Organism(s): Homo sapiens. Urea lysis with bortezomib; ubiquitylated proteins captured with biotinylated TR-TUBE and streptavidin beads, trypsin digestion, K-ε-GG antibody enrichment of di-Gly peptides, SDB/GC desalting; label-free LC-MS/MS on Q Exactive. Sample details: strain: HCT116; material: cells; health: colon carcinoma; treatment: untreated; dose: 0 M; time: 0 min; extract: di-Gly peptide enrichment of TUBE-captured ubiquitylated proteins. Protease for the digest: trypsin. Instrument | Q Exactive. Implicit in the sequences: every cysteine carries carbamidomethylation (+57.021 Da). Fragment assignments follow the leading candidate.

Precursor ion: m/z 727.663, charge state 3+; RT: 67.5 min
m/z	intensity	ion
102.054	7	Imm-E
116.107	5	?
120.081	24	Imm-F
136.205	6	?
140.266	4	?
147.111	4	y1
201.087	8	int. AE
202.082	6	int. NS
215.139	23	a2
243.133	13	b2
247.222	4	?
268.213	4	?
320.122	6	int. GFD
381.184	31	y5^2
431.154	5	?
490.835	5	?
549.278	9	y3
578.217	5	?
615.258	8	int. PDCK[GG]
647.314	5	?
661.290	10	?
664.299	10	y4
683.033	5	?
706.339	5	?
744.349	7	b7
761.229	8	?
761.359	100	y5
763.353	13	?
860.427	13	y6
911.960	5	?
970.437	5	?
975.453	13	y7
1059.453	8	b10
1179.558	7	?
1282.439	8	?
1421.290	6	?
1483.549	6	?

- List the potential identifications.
  LENSTQAEEGFDVPDCK[GG]K
Match confidence: firm, 98%

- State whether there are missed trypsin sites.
  Count: 0.

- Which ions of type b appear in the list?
  b2, b7 and b10.

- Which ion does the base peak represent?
  The ion y5 gives the peak at m/z 761.359; it corresponds to the last 5 residues (PDCKK), charge 1+.

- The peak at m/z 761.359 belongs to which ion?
  It is y5 at m/z 761.359: the last 5 residues (PDCKK), charge 1+.